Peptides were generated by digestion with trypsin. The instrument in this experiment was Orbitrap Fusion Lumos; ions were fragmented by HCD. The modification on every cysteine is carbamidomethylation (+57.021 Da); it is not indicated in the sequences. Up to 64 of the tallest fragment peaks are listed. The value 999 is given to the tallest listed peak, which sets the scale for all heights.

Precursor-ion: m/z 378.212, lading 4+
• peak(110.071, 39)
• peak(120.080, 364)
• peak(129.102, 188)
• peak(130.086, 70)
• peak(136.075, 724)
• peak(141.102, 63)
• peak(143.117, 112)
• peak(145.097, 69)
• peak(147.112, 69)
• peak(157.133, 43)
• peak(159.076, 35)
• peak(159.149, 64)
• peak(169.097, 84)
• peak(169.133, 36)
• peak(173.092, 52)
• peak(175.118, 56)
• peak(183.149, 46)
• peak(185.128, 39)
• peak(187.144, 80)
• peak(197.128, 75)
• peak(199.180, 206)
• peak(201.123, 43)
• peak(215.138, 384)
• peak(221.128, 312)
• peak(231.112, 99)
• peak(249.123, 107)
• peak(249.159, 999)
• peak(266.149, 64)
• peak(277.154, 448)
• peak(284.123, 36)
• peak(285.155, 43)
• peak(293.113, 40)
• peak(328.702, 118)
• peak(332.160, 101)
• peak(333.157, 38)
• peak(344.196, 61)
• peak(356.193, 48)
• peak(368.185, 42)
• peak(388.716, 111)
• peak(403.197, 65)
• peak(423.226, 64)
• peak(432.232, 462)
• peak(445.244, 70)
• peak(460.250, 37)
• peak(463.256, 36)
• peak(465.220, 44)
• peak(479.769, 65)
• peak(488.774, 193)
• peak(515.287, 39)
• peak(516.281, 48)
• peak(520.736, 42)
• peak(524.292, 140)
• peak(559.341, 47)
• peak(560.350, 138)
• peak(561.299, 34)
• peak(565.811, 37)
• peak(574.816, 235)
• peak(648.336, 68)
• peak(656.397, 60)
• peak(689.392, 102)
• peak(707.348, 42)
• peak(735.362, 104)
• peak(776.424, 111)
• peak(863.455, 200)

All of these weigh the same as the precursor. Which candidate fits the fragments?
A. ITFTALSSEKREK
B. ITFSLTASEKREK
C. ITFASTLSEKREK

A
Totals of matched b and y ions: 12 for A, 7 for B and 7 for C.

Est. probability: 0.99
Assigned peaks: 147.112 [y1] | 560.350 [y4] | 689.392 [y5] | 776.424 [y6] | 388.716 [y6++] | 863.455 [y7] | 432.232 [y7++] | 488.774 [y8++] | 524.292 [y9++] | 574.816 [y10++] | 215.138 [b2] | 463.256 [b4] | 129.102 [y1-H2O] | 130.086 [y1-NH3] | 423.226 [y7-H2O++] | 479.769 [y8-H2O++] | 515.287 [y9-H2O++] | 565.811 [y10-H2O++] | 197.128 [b2-H2O] | 344.196 [b3-H2O] | 445.244 [b4-H2O] | 516.281 [b5-H2O] | 187.144 [a2] | 120.080 [immonium F]